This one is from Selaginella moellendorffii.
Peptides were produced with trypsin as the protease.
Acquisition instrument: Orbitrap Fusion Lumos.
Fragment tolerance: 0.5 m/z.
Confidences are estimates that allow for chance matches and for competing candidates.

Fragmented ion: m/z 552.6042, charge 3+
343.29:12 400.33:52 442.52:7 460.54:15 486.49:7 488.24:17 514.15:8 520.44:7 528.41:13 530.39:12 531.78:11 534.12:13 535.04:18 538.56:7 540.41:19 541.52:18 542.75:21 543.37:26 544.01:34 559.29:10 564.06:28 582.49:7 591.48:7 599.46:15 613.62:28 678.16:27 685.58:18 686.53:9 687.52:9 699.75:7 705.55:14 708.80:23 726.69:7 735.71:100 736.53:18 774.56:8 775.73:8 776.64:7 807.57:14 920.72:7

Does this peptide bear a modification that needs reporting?
Negative.

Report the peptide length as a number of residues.
Residues: 15.

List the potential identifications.
DADEVNQAKPGENLR 0.99

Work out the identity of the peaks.
486.49 is b9(2+), 530.39 is b5, 535.04 is b10(2+), 613.62 is y11(2+), 678.16 is y12(2+), 685.58 is y6, 686.53 is y6 13C, 726.69 is y13-H2O(2+), 735.71 is y13(2+)

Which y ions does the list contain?
y6, y11, y12 and y13.

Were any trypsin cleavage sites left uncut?
None present.

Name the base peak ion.
m/z 735.71 = y13(2+); the last 13 residues (DEVNQAKPGENLR), charge 2+.